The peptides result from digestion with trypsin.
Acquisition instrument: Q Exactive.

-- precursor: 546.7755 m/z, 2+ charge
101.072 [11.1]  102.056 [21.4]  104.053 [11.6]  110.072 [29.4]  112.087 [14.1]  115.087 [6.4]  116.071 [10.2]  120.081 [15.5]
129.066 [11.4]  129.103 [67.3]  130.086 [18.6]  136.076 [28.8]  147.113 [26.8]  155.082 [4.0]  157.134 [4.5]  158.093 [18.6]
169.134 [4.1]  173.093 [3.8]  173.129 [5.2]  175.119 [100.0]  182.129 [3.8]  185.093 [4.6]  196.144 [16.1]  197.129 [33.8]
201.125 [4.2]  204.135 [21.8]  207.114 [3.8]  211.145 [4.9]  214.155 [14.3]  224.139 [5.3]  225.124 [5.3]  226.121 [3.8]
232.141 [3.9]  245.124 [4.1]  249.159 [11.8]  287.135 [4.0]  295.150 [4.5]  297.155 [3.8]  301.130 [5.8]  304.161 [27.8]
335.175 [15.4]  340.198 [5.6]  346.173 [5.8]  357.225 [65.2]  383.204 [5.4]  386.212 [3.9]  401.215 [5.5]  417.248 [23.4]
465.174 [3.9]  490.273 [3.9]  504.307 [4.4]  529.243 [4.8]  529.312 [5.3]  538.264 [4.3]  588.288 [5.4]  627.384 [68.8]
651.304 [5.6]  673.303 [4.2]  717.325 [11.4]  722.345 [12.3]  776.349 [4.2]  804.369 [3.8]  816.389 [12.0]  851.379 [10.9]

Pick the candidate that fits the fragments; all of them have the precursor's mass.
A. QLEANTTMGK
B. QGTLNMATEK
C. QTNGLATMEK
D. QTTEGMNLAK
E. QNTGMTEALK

Best fit: A

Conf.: 0.90
Peak assignments: y1-H2O = 129.103, y1 = 147.113, y2 = 204.135, E immonium = 102.056, y1-NH3 = 130.086, y3 = 335.175, a2 = 214.155, y7 = 722.345, M immonium = 104.053, a1 = 101.072, y8 = 851.379, y6 = 651.304, b2-NH3 = 225.124, b2-H2O = 224.139, precursor-NH3(2+) = 538.264